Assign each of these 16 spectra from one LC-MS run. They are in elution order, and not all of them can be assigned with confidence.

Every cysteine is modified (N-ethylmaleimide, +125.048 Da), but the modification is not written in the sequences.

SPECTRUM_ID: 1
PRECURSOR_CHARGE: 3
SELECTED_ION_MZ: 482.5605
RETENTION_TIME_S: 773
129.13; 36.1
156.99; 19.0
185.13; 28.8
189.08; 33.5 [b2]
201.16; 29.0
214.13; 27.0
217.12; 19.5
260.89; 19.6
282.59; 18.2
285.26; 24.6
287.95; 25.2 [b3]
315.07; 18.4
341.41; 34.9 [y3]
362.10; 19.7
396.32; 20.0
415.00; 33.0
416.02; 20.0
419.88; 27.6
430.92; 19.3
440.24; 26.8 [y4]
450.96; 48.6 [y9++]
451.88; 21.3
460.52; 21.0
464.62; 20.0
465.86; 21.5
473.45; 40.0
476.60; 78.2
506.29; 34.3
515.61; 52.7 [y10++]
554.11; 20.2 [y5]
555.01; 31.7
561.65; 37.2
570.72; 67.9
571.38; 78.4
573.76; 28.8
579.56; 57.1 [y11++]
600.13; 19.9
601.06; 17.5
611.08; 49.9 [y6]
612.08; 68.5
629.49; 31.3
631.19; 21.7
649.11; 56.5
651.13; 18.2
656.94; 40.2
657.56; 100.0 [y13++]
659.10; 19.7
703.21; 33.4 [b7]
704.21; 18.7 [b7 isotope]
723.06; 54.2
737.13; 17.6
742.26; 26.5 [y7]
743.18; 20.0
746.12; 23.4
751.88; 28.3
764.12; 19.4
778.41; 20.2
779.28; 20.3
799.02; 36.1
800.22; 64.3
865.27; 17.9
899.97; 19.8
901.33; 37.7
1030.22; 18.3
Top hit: MGVQETGMGNVGHK picked at isotope +1
Match probability: 95%
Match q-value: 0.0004
Residues the ladder does not order: T6-G7, G12-K14

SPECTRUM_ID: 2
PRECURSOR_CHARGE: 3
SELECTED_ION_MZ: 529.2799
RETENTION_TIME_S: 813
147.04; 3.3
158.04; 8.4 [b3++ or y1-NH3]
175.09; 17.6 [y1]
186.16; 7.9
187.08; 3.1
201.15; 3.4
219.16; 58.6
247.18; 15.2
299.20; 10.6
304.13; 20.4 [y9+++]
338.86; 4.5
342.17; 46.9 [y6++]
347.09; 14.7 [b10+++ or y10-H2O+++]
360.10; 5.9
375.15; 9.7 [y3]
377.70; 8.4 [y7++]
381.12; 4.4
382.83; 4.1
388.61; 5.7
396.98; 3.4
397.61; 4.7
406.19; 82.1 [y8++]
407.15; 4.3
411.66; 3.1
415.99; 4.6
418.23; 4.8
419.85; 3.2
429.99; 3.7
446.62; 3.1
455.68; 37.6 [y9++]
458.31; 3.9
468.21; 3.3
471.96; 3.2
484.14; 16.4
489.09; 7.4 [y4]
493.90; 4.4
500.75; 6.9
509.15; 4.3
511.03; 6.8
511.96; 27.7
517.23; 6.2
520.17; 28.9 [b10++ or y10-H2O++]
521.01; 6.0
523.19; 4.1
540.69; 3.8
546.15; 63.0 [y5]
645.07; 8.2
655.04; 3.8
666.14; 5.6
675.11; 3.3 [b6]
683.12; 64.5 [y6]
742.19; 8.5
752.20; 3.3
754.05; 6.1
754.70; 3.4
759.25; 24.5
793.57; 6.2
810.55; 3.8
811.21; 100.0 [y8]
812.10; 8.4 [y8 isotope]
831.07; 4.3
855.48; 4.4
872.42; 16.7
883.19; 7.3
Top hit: EGKNVFVGAHGNSIR picked at isotope +1
Match probability: 99%
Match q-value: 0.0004
Residues the ladder does not order: E1-F6, S13-I14

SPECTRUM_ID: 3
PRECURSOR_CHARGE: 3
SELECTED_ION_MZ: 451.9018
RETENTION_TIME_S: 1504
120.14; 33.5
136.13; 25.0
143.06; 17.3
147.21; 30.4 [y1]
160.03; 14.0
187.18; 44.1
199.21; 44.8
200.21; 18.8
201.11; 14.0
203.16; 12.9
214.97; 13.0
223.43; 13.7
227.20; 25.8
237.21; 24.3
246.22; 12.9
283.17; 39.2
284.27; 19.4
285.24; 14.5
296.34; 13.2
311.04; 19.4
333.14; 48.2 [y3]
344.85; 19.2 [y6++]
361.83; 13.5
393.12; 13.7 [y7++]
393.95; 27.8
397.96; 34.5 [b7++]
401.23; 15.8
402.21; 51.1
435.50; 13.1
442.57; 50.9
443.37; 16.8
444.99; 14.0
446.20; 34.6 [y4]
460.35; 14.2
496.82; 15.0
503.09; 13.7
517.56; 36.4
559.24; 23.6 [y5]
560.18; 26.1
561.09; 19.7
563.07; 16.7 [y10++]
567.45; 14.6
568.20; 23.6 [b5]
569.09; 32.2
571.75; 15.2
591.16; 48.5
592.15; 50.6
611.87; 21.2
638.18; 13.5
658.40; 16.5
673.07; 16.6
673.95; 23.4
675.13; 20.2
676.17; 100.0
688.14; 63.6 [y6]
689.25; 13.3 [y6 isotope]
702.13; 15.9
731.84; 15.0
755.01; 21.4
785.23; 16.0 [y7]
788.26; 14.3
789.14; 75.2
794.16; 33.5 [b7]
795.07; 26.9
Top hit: VEHMAPEIIGEK picked at isotope +1
Match probability: 99%
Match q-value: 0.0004
Residues the ladder does not order: V1-E2, H3-A5, G10-E11

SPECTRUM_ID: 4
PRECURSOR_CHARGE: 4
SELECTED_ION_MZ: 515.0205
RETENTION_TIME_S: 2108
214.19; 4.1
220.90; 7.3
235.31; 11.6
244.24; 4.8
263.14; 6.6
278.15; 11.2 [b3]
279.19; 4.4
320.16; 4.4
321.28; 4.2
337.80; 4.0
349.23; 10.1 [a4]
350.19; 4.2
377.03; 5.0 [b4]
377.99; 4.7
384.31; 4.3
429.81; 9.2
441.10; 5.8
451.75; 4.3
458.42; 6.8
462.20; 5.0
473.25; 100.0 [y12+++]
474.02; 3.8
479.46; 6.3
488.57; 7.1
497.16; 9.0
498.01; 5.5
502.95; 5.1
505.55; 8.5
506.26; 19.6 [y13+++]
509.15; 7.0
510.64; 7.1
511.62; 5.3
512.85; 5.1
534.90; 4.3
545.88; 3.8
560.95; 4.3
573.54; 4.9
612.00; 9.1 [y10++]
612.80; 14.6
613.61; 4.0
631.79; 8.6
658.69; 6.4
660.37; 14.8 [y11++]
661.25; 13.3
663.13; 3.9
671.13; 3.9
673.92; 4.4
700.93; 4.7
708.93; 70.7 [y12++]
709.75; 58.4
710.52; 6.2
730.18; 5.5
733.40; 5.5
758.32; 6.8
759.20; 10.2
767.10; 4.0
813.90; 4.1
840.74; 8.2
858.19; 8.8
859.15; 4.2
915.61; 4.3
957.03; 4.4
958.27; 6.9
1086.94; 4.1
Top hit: YGGVYVPPHQAVIHQYAR picked at isotope +2
Match probability: 99%
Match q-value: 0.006
Residues the ladder does not order: Y1-G3, H9-R18

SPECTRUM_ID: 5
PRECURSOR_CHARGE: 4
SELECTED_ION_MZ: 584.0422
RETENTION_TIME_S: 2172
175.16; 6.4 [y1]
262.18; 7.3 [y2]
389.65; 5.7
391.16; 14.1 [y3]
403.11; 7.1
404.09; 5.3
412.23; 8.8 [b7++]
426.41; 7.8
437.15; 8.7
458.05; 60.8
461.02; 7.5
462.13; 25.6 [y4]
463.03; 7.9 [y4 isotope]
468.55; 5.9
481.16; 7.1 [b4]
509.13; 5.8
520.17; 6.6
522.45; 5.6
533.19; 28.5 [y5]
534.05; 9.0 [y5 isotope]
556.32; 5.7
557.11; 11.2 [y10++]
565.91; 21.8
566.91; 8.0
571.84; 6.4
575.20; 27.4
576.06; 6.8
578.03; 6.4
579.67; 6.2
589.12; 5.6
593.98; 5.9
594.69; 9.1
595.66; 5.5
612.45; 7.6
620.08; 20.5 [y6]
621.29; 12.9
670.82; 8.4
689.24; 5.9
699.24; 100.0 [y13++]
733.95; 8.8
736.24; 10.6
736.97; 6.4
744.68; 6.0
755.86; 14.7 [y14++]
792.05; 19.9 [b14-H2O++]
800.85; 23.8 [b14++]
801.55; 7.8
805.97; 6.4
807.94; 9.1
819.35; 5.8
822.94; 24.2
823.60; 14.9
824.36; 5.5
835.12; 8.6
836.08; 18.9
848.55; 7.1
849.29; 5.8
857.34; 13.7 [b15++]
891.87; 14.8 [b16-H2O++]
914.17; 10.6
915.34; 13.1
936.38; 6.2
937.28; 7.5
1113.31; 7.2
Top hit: LEHTINN[Deamidated]LGVQHENLSAAESR
Match probability: 55%
Runners-up: LEHTIN[Deamidated]NLGVQHENLSAAESR - 40%

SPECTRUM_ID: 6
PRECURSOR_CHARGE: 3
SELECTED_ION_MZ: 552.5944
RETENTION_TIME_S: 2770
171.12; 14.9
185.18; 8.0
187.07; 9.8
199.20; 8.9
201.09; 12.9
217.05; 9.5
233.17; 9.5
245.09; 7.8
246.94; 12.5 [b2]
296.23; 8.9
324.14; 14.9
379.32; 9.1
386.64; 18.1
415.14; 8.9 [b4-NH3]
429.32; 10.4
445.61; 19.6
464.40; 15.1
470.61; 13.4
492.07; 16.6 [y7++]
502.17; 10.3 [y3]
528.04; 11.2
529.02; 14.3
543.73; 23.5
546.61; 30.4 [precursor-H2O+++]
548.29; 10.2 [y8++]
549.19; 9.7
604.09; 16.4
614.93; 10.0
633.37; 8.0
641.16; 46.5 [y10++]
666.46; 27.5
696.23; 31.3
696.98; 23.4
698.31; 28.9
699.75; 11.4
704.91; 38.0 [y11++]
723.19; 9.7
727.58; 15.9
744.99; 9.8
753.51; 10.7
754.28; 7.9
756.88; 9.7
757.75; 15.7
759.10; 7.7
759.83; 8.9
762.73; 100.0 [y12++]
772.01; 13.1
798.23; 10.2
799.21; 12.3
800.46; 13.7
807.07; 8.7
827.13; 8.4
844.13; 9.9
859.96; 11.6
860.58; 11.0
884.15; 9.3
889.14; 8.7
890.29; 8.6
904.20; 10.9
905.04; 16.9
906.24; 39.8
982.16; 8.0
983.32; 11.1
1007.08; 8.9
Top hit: MDQGQITEHIVCR picked at isotope +1
Match probability: 99%
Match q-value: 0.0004
Residues the ladder does not order: G4-Q5, T7-I10, V11-R13

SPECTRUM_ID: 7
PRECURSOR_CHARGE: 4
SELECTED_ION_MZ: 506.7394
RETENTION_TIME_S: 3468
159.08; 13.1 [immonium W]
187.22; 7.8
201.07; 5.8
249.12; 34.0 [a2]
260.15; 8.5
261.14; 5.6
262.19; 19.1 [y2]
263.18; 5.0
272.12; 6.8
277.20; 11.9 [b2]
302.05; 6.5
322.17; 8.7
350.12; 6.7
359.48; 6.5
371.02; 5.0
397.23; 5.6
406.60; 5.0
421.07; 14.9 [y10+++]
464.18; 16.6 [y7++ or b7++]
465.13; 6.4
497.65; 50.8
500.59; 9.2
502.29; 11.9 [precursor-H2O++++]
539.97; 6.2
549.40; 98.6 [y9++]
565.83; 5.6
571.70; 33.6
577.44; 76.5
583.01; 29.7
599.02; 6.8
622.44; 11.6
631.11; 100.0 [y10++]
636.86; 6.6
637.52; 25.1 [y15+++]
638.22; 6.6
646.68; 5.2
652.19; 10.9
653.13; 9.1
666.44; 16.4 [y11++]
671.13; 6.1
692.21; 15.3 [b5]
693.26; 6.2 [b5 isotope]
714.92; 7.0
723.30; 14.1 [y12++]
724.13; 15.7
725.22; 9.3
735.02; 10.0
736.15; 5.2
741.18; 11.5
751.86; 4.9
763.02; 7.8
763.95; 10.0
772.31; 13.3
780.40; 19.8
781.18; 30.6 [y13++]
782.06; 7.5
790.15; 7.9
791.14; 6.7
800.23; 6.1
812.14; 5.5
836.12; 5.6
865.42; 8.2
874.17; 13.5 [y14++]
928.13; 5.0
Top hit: IYWDNAYGIHHLYDDK picked at isotope +1
Match probability: 99%
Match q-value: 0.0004
Residues the ladder does not order: G8-D14, D15-K16

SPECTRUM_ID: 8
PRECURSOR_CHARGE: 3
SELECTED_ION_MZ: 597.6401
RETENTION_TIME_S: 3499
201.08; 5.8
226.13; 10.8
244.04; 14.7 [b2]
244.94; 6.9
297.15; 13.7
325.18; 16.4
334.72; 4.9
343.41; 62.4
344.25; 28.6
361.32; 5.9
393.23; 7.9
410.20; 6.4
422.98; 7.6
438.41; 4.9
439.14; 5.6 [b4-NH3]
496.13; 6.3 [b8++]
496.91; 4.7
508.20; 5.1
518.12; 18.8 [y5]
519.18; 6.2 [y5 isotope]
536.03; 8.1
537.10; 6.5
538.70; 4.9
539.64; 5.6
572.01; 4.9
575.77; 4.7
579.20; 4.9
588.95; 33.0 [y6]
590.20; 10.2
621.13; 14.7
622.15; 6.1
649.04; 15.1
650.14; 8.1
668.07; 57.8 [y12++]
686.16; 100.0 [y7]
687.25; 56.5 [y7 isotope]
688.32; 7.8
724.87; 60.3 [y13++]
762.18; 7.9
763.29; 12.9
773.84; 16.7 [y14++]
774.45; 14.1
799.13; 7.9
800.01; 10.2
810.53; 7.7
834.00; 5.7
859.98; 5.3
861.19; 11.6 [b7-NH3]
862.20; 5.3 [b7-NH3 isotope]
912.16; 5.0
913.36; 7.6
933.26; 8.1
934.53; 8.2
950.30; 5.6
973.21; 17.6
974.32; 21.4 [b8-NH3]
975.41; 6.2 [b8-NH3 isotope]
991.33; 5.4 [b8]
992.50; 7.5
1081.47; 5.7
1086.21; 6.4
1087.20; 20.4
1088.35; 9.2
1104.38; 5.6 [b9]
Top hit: ENVICGHLIPAGTGQR picked at isotope +1
Match probability: 95%
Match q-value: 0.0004
Residues the ladder does not order: E1-N2, C5-L8, G12-R16

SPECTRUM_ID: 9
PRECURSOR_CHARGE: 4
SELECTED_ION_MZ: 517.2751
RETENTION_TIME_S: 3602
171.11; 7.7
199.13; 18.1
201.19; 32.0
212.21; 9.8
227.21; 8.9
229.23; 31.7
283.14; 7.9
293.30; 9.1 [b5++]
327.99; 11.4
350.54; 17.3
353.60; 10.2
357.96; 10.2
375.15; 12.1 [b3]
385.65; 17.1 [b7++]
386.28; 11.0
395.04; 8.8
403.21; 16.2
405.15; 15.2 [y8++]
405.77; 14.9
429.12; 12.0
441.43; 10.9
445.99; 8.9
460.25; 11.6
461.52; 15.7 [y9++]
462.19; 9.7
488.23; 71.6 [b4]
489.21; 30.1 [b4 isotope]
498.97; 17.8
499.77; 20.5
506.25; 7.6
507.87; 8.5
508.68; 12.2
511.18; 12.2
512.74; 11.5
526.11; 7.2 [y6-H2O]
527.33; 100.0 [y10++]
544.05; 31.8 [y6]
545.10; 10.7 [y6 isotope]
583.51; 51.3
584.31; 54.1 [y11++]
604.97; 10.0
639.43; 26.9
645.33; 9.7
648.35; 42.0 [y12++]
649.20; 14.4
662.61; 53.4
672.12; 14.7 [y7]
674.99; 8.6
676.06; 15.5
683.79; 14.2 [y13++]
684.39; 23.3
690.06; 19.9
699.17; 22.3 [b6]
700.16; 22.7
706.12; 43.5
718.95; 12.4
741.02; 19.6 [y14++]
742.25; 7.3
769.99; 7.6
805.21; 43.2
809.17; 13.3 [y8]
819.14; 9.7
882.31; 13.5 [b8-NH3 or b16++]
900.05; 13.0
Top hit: RFALPNAEIMIHQPSGGAR picked at isotope +1
Match probability: 99%
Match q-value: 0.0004
Residues the ladder does not order: R1-A3, P14-R19

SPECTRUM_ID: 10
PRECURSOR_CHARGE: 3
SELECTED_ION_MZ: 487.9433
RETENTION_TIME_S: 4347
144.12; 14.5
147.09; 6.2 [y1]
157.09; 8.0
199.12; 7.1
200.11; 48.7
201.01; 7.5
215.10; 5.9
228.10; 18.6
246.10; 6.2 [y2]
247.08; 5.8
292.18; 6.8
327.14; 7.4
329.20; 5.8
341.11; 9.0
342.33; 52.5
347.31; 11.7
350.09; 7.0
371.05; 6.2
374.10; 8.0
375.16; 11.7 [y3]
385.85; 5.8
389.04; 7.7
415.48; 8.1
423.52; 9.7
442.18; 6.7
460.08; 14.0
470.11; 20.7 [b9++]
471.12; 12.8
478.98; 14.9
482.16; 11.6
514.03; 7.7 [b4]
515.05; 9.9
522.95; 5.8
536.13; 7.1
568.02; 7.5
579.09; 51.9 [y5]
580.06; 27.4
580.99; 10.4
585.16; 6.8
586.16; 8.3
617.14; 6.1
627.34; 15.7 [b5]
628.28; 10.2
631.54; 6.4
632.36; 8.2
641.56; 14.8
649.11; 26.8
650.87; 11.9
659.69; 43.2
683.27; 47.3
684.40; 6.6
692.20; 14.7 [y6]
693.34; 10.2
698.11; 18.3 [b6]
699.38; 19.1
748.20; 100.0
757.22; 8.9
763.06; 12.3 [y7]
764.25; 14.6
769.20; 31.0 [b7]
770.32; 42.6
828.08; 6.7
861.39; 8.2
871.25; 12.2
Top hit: IRDELAALGFEVK picked at isotope +1
Match probability: 99%
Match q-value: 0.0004
Residues the ladder does not order: I1-E4

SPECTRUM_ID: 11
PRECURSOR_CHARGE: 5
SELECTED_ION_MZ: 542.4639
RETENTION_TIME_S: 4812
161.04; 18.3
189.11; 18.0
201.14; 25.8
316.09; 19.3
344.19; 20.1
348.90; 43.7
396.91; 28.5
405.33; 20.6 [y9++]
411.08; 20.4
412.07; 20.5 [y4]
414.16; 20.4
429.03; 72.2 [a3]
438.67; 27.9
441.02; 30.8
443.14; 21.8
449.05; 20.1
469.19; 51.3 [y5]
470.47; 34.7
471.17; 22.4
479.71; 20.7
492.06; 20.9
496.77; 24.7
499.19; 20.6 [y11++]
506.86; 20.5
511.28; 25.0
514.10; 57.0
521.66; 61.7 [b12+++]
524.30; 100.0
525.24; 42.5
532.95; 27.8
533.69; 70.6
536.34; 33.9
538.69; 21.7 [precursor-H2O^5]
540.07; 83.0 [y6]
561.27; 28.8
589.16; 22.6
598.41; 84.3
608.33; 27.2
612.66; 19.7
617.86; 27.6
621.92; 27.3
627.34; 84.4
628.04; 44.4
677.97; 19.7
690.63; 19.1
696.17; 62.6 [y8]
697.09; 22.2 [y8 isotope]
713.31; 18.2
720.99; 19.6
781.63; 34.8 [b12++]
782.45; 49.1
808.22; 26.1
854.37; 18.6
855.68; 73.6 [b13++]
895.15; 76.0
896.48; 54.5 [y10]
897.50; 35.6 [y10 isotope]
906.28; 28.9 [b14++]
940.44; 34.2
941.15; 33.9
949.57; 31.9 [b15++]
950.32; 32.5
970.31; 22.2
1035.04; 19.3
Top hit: RYHEFLGHFMEDFTSIGVAGAHGK picked at isotope +2
Match probability: 90%
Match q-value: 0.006
Residues the ladder does not order: R1-D12, G17-V18, A21-K24

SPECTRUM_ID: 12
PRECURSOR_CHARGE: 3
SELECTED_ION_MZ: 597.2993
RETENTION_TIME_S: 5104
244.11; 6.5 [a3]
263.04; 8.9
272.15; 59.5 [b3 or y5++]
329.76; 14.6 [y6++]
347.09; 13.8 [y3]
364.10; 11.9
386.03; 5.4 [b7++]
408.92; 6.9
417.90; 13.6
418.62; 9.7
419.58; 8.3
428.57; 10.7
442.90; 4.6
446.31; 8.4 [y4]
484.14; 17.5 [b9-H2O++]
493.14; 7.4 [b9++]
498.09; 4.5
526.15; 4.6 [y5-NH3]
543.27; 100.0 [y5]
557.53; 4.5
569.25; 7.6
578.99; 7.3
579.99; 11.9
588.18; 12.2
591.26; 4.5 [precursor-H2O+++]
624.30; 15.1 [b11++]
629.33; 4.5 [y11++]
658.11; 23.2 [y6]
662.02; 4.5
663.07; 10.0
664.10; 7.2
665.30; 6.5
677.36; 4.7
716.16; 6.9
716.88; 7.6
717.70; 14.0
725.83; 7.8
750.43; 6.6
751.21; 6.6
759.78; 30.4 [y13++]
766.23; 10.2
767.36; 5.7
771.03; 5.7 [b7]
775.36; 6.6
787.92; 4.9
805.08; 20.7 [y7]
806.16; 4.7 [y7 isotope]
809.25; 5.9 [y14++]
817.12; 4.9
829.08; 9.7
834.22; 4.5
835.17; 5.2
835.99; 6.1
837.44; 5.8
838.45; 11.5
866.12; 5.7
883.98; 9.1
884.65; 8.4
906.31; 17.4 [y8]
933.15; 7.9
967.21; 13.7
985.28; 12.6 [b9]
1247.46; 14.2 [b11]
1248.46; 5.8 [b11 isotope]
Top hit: N[Deamidated]GVFNHTLTFDPVTAR
Match probability: 90%
Precursor error: -1.9 ppm
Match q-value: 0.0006
Residues the ladder does not order: N1-G2, F4-N5, H6-T7, T14-R16

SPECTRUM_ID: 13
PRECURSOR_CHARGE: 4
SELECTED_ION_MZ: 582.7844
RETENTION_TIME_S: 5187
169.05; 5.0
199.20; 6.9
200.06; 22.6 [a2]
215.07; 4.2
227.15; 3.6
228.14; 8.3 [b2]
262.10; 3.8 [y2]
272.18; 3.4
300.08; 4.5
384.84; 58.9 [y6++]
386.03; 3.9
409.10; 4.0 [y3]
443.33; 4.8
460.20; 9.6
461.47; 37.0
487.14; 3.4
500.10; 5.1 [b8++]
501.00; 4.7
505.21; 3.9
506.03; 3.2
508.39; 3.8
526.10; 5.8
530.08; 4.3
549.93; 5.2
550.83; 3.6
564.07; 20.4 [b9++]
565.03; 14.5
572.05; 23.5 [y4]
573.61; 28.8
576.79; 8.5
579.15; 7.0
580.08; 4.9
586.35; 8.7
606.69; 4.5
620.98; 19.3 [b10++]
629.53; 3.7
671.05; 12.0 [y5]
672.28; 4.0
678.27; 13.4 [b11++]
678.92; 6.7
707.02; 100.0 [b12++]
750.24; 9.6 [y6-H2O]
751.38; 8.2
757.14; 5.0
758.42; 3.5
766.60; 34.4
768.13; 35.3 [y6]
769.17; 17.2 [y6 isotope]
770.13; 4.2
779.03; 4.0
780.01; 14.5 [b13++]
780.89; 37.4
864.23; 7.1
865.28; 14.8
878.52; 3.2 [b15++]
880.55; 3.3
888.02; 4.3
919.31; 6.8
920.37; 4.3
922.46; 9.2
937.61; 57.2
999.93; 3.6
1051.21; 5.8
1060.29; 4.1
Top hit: RANEDYHLQIDGFPVYFDK picked at isotope +1
Match probability: 99%
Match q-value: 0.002
Residues the ladder does not order: R1-A2, N3-L8, D18-K19

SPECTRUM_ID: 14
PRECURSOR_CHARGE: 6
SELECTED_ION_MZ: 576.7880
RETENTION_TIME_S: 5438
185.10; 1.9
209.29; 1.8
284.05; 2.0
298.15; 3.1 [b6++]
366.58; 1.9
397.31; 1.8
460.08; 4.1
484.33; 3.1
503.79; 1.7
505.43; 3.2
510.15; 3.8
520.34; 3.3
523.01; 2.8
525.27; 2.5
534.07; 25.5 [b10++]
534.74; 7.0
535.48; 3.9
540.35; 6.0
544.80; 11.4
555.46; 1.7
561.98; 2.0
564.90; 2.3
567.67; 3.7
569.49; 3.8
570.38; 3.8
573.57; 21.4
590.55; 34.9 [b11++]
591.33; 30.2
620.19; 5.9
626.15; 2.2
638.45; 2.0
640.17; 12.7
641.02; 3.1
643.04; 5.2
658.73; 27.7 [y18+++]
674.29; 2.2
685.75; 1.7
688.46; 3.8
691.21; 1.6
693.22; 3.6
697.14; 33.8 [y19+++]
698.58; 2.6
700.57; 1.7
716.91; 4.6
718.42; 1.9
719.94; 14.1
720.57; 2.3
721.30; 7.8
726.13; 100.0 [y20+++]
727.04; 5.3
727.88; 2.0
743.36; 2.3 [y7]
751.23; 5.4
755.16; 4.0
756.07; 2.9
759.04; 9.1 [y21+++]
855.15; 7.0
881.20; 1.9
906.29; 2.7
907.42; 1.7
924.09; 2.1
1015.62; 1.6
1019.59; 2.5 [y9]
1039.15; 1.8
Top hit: AHDSALHMFGLVSDGGVHSHNEHIYGLLELAK picked at isotope +1
Match probability: 95%
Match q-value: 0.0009
Residues the ladder does not order: A1-L6, H7-G10, G15-H23, I24-Y25, G26-K32

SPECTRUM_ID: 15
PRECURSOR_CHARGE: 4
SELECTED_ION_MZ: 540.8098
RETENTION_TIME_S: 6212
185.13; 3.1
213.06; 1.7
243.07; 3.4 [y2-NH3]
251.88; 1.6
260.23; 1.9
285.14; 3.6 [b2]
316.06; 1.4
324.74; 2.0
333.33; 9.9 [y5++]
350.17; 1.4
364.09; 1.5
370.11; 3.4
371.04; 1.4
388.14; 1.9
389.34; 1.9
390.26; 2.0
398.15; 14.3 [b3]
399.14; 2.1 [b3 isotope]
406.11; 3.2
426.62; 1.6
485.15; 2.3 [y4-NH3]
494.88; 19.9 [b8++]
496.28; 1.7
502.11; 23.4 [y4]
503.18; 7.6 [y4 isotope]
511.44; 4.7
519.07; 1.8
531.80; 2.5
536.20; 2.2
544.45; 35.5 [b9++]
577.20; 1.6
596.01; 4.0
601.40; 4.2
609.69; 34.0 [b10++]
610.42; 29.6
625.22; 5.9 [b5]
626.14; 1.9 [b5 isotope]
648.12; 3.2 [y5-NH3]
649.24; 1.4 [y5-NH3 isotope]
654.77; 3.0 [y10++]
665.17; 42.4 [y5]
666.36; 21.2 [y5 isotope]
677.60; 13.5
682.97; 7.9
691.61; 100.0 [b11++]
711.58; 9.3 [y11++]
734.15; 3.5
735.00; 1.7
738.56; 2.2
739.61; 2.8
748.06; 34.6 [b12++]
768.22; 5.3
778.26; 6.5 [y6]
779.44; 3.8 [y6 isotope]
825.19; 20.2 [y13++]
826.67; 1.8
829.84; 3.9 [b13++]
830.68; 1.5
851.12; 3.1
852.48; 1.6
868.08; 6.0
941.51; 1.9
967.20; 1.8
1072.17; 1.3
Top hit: RQLLNILHVMYLYNQIK picked at isotope +1
Match probability: 99%
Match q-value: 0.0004
Residues the ladder does not order: R1-Q2, N14-K17

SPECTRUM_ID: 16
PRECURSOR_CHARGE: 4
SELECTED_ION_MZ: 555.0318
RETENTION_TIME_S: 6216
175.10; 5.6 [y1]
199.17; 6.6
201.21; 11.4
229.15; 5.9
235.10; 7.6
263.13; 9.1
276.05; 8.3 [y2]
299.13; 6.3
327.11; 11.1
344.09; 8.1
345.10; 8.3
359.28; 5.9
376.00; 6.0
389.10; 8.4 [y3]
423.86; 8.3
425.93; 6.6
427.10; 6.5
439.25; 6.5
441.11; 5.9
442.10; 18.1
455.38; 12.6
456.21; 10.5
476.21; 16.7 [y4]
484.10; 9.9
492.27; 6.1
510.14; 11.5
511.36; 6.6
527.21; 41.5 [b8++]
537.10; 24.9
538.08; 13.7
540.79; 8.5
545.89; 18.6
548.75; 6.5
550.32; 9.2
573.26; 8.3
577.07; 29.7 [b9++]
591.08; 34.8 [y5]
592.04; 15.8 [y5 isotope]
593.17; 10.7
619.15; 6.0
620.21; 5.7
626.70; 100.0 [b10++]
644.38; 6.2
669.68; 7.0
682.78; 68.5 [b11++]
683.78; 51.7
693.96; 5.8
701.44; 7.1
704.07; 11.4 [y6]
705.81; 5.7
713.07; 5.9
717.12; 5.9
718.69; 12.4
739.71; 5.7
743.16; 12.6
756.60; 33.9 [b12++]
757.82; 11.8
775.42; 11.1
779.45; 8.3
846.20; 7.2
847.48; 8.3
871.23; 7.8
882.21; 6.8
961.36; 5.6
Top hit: RMVECGHDVVIFLDSITR picked at isotope +2
Match probability: 99%
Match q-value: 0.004
Residues the ladder does not order: R1-D8

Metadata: For digestion, trypsin was used. Precursors were fragmented using HCD; instrument: Orbitrap Fusion Lumos. Low-resolution MS/MS; allow 0.5 m/z on fragment masses.